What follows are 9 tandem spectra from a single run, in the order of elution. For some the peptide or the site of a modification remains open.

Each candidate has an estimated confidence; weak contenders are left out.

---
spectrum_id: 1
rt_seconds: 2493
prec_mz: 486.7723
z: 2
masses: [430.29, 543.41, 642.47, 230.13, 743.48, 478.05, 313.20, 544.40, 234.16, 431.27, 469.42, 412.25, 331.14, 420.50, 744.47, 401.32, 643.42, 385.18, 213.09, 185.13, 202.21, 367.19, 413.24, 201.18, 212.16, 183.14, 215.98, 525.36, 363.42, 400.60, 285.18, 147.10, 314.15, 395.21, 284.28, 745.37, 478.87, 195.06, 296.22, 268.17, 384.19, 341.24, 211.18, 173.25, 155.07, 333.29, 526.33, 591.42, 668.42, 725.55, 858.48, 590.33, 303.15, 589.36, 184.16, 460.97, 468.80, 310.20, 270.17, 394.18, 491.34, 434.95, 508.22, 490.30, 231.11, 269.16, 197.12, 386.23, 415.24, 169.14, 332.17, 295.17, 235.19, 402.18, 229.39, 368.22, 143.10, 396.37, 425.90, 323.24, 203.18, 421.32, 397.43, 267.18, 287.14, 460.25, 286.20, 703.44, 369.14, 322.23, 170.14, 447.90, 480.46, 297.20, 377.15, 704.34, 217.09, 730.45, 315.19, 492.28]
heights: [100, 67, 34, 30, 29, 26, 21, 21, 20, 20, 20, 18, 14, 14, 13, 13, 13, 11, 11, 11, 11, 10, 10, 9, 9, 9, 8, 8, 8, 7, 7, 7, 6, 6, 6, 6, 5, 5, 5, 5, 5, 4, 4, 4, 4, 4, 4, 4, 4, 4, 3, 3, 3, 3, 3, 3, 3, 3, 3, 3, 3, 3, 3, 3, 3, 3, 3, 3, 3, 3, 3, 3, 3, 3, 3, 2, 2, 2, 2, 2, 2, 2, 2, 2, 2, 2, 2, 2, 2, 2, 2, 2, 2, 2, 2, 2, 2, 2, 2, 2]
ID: DNTVIPVSK
Conf.: high, 99%
Modified residues: none | Matched intensity: 59% | Bond coverage: 7 of 8
Ions assigned:
ion	m/z
y1	147.10
a2	202.21
b2-H2O	212.16
b2-NH3	213.09
y4(2+)	215.98
b2	230.13
y2	234.16
a3	303.15
b3-H2O	313.20
b3	331.14
y3	333.29
b4-H2O	412.25
y4	430.29
y4 iso1	431.27
parent-H2O(2+)	478.05
y5	543.41
y5 iso1	544.40
y6	642.47
y6 iso1	643.42
y7-H2O	725.55
y7	743.48
y7 iso1	744.47

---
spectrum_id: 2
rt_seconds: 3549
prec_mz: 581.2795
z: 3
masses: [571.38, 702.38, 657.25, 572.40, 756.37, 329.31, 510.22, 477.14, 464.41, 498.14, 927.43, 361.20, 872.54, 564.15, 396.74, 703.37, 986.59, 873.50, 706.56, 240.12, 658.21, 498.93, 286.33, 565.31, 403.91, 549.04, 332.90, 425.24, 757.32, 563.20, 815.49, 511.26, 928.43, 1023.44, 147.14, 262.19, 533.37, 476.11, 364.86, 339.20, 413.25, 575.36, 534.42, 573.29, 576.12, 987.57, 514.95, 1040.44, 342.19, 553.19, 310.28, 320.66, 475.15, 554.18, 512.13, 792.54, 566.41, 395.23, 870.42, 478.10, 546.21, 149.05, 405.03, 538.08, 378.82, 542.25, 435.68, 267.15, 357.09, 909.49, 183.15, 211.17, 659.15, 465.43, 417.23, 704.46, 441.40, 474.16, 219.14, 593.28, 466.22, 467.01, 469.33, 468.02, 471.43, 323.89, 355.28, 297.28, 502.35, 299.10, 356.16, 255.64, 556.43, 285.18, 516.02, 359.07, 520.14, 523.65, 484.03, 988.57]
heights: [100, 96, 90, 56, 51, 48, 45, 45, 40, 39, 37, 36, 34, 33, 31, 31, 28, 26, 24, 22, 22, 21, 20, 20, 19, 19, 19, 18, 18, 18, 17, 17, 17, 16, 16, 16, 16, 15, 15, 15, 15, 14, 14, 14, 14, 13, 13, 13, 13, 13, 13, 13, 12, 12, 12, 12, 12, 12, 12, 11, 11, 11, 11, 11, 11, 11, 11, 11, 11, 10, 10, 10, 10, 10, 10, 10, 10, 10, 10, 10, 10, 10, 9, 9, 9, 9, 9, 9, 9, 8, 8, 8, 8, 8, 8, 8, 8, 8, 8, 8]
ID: HEQDM[Oxidation]VNGIMPIVDK
Conf.: high, 99%
Modified residues: oxidation on M5 | Matched intensity: 45% | Bond coverage: 12 of 14
Ions assigned:
ion	m/z
y1	147.14
b4(2+)	255.64
y2	262.19
b2	267.15
b5(2+)	329.31
y3	361.20
b6(2+)	378.82
b3	395.23
b7(2+)	435.68
b8(2+)	464.41
b4	510.22
b4 iso1	511.26
y5	571.38
b5	657.25
b5 iso1	658.21
y6	702.38
y6 iso1	703.37
b6	756.37
b6 iso1	757.32
y7	815.49
b7	870.42
y8	872.54
b8	927.43
b8 iso1	928.43
y9	986.59
y9 iso1	987.57
b9	1040.44

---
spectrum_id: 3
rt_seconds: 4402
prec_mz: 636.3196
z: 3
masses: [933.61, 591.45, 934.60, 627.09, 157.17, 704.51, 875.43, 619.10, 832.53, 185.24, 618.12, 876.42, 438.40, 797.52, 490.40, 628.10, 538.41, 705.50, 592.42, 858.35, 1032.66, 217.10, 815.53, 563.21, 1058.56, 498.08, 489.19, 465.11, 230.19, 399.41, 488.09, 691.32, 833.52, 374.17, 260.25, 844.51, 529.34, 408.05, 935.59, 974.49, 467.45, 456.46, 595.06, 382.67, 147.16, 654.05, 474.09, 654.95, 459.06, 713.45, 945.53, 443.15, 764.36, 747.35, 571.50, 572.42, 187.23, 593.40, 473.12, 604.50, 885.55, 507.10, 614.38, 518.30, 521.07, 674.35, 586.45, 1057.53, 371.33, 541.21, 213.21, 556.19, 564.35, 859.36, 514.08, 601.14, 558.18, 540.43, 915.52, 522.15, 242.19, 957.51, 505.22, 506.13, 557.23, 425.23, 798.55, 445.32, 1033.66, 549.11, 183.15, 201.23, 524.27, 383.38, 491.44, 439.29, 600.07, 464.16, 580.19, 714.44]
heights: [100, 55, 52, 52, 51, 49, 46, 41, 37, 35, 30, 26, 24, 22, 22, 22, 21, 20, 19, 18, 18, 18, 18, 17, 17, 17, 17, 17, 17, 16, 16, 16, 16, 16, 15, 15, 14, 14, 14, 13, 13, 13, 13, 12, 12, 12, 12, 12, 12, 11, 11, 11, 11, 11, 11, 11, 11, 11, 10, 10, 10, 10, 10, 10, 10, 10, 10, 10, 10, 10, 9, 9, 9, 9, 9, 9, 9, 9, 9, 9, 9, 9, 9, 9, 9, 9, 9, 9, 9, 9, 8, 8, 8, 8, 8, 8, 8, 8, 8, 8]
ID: AIGEM[Oxidation]DNQVTQLTTELK
Conf.: high, 99%
Modified residues: oxidation on M5 | Matched intensity: 42% | Bond coverage: 12 of 16
Ions assigned:
ion	m/z
y1	147.16
a2	157.17
b2	185.24
b3	242.19
y2	260.25
b4 or y3-H2O	371.33
b8(2+)	438.40
y8(2+)	467.45
y4	490.40
y4 iso1	491.44
b5	518.30
b10(2+)	538.41
y5	591.45
y5 iso1	592.42
y6	704.51
y6 iso1	705.50
b7	747.35
y7-NH3 or b15-H2O(2+)	815.53
y7	832.53
b8	875.43
b8 iso1	876.42
y8	933.61
y8 iso1	934.60
b9	974.49
y9	1032.66
y9 iso1	1033.66

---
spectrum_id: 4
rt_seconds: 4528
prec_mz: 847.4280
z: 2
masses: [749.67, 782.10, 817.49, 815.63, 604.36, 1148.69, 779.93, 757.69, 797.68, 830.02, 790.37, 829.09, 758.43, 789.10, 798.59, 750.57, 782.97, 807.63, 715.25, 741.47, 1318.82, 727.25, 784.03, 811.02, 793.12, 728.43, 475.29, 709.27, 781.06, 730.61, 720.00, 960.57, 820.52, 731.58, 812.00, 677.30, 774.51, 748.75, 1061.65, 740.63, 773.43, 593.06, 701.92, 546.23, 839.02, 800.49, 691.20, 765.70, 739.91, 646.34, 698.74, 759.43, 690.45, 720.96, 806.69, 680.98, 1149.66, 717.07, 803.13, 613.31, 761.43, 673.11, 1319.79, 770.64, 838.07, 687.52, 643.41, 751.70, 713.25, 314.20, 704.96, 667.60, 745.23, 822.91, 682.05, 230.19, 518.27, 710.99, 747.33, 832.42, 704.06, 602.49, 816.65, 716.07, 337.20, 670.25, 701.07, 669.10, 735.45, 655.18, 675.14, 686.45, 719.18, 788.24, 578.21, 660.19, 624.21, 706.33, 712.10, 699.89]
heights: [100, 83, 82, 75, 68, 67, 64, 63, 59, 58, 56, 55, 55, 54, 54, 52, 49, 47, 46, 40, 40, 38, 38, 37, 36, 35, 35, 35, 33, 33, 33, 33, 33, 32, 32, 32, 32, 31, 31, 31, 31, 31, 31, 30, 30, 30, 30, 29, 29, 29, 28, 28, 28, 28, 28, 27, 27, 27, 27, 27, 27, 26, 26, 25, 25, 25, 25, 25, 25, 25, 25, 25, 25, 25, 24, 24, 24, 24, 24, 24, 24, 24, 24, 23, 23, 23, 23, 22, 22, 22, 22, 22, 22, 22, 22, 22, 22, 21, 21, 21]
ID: MPM[Oxidation]GLSTGIISDSQIK
Conf.: low, 60%
Could also be: M[Oxidation]PMGLSTGIISDSQIK [very low, 25%]
The site of the modification is ambiguous.
Ions assigned, assuming the first:
ion	m/z
y4	475.29
a5	518.27
b5	546.23
y6	677.30
a7	706.33
y15(2+)	782.10
y7	790.37
y9	960.57
y10	1061.65
y11	1148.69
y11 iso1	1149.66
y13	1318.82
y13 iso1	1319.79

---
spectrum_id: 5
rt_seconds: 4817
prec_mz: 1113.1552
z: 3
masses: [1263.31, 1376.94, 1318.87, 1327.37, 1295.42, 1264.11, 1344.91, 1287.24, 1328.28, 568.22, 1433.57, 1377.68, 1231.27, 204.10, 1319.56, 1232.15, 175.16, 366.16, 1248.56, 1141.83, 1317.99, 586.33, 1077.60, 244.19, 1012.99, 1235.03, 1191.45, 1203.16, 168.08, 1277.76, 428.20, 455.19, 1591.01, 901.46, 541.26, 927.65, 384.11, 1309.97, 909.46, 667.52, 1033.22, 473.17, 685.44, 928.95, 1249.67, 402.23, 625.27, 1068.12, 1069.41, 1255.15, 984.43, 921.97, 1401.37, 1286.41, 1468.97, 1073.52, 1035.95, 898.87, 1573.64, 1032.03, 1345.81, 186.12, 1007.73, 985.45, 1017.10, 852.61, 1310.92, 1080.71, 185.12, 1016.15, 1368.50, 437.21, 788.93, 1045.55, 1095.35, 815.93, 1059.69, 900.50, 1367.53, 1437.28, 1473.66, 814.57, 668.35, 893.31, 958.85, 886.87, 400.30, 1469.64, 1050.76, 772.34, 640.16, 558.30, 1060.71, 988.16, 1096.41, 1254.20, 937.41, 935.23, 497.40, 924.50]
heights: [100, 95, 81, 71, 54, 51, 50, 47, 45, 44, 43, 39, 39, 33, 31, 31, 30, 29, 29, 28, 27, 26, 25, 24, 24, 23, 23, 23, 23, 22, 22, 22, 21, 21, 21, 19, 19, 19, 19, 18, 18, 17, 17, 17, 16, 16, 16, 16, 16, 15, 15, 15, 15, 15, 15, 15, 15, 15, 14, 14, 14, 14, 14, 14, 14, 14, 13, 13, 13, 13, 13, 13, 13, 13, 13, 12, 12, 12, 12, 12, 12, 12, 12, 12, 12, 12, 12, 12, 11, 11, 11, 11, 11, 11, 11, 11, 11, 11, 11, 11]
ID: GTAGDALVQGSVEEGTEYTSHSNM[Oxidation]QFSTFDR
Conf.: fairly high, 90%
Modified residues: oxidation on M24 | Matched intensity: 32% | Bond coverage: 14 of 30
Ions assigned:
ion	m/z
y1	175.16
b5-H2O	384.11
b5	402.23
y3	437.21
b6-H2O	455.19
b6	473.17
b7-H2O	568.22
b7	586.33
y5	625.27
b8	685.44
y6	772.34
y7	900.50
b19-H2O(2+) or y15-H2O(2+)	924.50
b21(2+)	1045.55
y19(2+)	1141.83
y20(2+)	1191.45
y10	1248.56
y10 iso1	1249.67
y22(2+)	1263.31
y23(2+)	1327.37
y24(2+)	1376.94
y25(2+)	1433.57
y26(2+)	1468.97
y13	1573.64

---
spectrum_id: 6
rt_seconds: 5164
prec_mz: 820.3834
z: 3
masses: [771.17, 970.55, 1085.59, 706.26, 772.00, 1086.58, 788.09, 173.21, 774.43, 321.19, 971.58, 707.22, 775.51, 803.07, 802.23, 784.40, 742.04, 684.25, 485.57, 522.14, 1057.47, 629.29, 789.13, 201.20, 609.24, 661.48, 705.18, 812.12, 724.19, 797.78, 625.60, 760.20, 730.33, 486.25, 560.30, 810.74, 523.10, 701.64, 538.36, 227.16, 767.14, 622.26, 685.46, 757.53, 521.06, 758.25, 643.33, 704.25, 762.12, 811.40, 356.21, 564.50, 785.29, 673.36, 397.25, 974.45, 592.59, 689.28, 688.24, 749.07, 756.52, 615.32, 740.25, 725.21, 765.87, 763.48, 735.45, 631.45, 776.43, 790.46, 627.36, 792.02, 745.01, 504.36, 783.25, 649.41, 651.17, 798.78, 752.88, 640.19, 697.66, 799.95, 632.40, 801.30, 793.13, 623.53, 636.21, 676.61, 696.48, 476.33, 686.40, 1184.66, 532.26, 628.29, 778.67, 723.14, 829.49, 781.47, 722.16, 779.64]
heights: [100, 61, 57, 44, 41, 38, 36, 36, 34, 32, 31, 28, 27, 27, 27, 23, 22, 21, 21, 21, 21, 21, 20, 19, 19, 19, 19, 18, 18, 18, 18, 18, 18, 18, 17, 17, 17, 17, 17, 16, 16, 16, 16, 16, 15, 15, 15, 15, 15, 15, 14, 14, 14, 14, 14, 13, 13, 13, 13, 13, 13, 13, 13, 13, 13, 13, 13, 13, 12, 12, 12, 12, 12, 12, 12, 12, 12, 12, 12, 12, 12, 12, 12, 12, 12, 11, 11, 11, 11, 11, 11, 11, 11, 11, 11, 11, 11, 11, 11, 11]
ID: SLPEESGEETDTVDPVTLYSYK
Conf.: fairly high, 90%
Modified residues: none | Matched intensity: 20% | Bond coverage: 9 of 21
Ions assigned:
ion	m/z
a2	173.21
b2	201.20
y3	397.25
y4	560.30
b6 or y11(2+)	643.33
y5	673.36
y6	774.43
b8-H2O	811.40
b8	829.49
y8	970.55
y8 iso1	971.58
y9	1085.59
y9 iso1	1086.58
y10	1184.66

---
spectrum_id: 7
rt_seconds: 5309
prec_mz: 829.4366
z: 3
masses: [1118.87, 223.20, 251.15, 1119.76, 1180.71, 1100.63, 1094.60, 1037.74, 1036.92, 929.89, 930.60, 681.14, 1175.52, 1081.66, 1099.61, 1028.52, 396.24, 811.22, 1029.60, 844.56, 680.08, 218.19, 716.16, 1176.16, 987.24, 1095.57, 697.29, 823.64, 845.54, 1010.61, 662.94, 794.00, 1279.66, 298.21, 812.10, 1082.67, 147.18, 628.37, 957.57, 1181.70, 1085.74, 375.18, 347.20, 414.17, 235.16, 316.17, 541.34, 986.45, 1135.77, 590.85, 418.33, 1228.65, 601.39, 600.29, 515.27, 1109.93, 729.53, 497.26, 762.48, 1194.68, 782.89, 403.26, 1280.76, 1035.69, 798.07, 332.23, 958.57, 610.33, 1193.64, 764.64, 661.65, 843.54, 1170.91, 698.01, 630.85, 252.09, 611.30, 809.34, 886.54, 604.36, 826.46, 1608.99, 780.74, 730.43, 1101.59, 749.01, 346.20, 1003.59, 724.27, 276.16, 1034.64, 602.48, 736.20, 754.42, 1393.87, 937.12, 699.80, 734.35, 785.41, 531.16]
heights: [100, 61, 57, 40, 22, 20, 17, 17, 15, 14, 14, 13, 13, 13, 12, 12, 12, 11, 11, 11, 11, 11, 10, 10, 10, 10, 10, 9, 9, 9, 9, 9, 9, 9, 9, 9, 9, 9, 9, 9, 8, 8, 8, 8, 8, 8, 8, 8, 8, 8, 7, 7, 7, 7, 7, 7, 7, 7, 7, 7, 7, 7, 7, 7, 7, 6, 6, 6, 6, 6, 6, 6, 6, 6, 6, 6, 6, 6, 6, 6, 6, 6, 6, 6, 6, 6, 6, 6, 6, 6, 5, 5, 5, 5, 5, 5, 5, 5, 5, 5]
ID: HIYTISYTDLVVASYRADTVAK
Conf.: high, 99%
Modified residues: none | Matched intensity: 45% | Bond coverage: 17 of 21
Ions assigned:
ion	m/z
y1	147.18
y2	218.19
a2	223.20
b2	251.15
b3-H2O	396.24
b3	414.17
y4	418.33
y10(2+)	541.34
y11(2+)	590.85
y6	604.36
b5-H2O	610.33
b5	628.37
y14(2+)	754.42
parent-H2O(3+)	823.64
y16(2+)	886.54
y17(2+)	929.89
y9	1010.61
y19(2+)	1036.92
y10	1081.66
y10 iso1	1082.67
b19(2+)	1085.74
b9	1094.60
b9 iso1	1095.57
y20(2+)	1118.87
y21(2+)	1175.52
y11	1180.71
y11 iso1	1181.70
y12	1279.66
y12 iso1	1280.76
y15	1608.99

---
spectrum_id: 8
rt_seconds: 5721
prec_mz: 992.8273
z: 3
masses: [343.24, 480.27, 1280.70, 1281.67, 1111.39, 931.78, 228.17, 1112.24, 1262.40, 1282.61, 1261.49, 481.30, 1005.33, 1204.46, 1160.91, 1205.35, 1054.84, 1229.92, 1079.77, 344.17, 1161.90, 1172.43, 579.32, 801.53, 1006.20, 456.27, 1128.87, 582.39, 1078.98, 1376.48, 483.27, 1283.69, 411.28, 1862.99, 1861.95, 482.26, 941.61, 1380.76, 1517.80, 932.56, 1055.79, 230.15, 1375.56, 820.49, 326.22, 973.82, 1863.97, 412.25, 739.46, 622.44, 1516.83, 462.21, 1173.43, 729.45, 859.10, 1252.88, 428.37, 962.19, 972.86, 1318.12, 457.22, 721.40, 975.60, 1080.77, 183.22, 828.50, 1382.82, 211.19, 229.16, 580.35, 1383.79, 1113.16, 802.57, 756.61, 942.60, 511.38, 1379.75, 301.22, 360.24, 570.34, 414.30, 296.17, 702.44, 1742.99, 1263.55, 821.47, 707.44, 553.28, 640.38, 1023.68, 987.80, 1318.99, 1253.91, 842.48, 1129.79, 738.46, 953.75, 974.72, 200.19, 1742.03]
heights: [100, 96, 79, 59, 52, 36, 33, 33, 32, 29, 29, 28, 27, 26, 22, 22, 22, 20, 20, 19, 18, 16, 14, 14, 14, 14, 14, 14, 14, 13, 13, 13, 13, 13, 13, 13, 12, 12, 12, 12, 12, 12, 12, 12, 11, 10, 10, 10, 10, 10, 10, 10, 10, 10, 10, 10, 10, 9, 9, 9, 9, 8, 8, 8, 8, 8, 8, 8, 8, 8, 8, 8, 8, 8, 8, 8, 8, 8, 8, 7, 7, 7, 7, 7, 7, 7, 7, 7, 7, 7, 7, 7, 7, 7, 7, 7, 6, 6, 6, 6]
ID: LNDLNSVLVM[+15.9949]PTFHVPFTDLQVPSC[+45.9877]K
Conf.: fairly high, 90%
Ions assigned:
ion	m/z
a2	200.19
b2-NH3	211.19
b2	228.17
y2	296.17
b3-NH3	326.22
b3	343.24
b4	456.27
y4-H2O	462.21
y4	480.27
y4 iso1	481.30
b5-NH3	553.28
b5	570.34
y5	579.32
b6-NH3	640.38
y6	707.44
b7-H2O	738.46
b7-NH3	739.46
b7	756.61
y7	820.49
y7 iso1	821.47
y16(2+)	931.78
b17-H2O(2+)	962.19
y17(2+)	1005.33
y18(2+)	1054.84
b19(2+)	1078.98
y19(2+)	1111.39
y20(2+)	1160.91
y21(2+)	1204.46
y22(2+)	1261.49
y11	1280.70
y11 iso1	1281.67
y23(2+)	1318.12
y24(2+)	1375.56
y12	1379.75
y13	1516.83
y16	1861.95
y16 iso1	1862.99

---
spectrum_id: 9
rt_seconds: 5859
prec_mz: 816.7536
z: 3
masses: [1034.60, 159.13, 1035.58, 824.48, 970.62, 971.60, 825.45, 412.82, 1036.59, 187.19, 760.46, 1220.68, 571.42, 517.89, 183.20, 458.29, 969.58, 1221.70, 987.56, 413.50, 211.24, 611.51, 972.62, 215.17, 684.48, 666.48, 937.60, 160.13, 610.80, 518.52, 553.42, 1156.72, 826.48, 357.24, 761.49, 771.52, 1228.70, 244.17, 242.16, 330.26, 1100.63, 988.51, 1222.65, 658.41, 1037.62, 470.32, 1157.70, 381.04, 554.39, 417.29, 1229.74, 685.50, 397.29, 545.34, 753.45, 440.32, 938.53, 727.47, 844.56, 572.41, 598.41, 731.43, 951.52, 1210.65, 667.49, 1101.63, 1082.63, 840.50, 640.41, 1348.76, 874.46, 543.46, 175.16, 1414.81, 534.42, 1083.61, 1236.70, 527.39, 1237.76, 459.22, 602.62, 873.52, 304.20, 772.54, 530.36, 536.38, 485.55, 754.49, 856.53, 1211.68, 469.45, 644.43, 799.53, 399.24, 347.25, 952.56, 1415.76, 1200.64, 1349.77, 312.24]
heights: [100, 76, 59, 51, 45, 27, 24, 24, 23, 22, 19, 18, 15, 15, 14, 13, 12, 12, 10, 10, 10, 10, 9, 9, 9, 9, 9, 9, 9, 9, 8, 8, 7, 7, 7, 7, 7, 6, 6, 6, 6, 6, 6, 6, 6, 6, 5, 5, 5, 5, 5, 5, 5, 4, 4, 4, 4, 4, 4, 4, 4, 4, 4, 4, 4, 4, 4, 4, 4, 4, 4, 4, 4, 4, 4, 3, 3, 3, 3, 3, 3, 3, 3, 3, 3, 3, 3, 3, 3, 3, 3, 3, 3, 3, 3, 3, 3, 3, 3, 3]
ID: TIDQILSSELQWPLPEM[Oxidation]YLR
Conf.: high, 99%
Modified residues: oxidation on M17 | Matched intensity: 70% | Bond coverage: 15 of 19
Ions assigned:
ion	m/z
imm. W	159.13
y1	175.16
a2	187.19
b2	215.17
b3-H2O	312.24
b3	330.26
y6(2+)	412.82
b4-H2O	440.32
b4	458.29
b4 iso1	459.22
y8(2+)	517.89
b5-H2O	553.42
b5	571.42
b5 iso1	572.41
y4	598.41
y9(2+)	610.80
b6-H2O	666.48
b6	684.48
b6 iso1	685.50
y5	727.47
y11(2+)	731.43
b7-H2O	753.45
b7	771.52
b7 iso1	772.54
y6	824.48
y6 iso1	825.45
b8-H2O	840.50
y7	937.60
y7 iso1	938.53
b9-H2O	969.58
b9-NH3	970.62
b9-NH3 iso1	971.60
b9	987.56
b9 iso1	988.51
y8	1034.60
y8 iso1	1035.58
b10-H2O	1082.63
b10	1100.63
b10 iso1	1101.63
b11-H2O	1210.65
y9	1220.68
y9 iso1	1221.70
b11	1228.70
b11 iso1	1229.74
y10	1348.76
y10 iso1	1349.77
b12	1414.81
b12 iso1	1415.76

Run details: Plasma-derived extracellular vesicles from P. vivax-infected liver-chimeric FRG huHep mice were profiled by proteomics. Mice were uninfected, infected by mosquito bite or intravenous sporozoites, and some were treated with MMV048, tafenoquine or DMSO to enrich latent hypnozoites. The aim is to find parasite proteins in EVs as hypnozoite biomarkers. Experimental condition: material: plasma extracellular vesicles. Protease: trypsin. Precursors were fragmented using HCD; instrument: Orbitrap Fusion Lumos. The fragment scans are low resolution (about ±0.5 m/z).